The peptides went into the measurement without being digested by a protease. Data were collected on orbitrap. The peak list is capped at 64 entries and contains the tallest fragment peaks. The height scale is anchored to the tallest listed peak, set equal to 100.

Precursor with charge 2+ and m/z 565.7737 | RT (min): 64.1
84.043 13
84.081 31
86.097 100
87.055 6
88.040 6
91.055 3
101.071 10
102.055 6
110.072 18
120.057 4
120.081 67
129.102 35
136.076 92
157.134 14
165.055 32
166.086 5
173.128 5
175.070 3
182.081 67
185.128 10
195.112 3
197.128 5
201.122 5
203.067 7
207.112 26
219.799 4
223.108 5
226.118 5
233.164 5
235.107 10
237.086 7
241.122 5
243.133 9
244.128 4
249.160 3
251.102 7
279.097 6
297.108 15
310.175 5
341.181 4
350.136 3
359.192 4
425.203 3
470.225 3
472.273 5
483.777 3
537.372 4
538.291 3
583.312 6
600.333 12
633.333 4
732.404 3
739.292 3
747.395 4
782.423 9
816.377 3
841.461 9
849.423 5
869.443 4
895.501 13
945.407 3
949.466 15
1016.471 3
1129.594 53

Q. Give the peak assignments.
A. 84.04: imm(E-H2O), 84.08: imm(K-NH3), 86.10: imm(L/I), 88.04: imm(D), 101.07: imm(Q), 102.06: imm(E), 120.08: imm(F), 136.08: imm(Y), 175.07: int SD-CO, 182.08: y1, 203.07: int SD, 207.11: int FS-CO, 235.11: int FS, 243.13: int EL, 279.10: y2-H2O, 297.11: y2, 341.18: b3-H2O, 350.14: int FSD, 359.19: b3, 472.27: b4, 583.31: b5-NH3, 600.33: b5, 747.40: b6, 949.47: b8

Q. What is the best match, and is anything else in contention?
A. KTELQFSDY (confidence 99%)

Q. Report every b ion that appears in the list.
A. b3, b4, b5, b6 and b8.

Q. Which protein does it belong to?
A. N-alpha-acetyltransferase 25, NatB auxiliary subunit (NAA25, Q14CX7), residues 458 to 466.

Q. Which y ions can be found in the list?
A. y1 and y2.

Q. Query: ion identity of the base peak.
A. m/z 86.097 is assigned as imm(L/I), that is, the immonium ion of leucine or isoleucine.